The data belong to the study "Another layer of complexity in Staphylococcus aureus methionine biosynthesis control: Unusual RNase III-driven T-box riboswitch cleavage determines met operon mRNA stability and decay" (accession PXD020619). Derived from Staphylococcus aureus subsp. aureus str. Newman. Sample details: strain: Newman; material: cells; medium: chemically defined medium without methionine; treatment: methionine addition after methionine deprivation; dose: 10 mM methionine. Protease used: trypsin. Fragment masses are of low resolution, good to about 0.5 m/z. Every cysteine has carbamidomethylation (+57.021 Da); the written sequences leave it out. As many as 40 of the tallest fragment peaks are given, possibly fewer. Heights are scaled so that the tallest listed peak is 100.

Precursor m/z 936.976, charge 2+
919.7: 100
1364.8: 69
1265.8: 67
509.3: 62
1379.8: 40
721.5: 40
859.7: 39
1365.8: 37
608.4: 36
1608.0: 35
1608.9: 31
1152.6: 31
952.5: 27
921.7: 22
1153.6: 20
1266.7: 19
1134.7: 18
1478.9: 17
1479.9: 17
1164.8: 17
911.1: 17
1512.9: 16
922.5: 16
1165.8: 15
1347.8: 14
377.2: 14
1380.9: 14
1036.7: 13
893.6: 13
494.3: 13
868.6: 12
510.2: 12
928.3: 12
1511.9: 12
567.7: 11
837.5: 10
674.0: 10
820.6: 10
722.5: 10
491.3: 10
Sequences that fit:
1. HQEVNTQDTVLVFTNK (0.99)
Modifications: none | Chemical formula: C81H129N23O28 | Calculated mass: 1871.9377 Da | Explained intensity: 83% | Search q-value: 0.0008
Peak labels: 509.3 (y4), 721.5 (y6), 820.6 (y7), 921.7 (y8), 1036.7 (y9), 1164.8 (y10), 1265.8 (y11), 1379.8 (y12), 1478.9 (y13), 1608.0 (y14), 868.6 (y15++), 494.3 (b4), 837.5 (b7), 952.5 (b8), 1152.6 (b10), 1364.8 (b12), 1511.9 (b13), 491.3 (y4-H2O), 859.7 (y15-H2O++), 377.2 (b3-H2O), 1134.7 (b10-H2O), 1347.8 (b12-NH3), 608.4 (y5 or b5), 928.3 (precursor-H2O++), 510.2 (y4 M+1), 722.5 (y6 M+1), 922.5 (y8 M+1), 1153.6 (b10 M+1), 1165.8 (y10 M+1), 1266.7 (y11 M+1), 1365.8 (b12 M+1), 1380.9 (y12 M+1), 1479.9 (y13 M+1), 1608.9 (y14 M+1)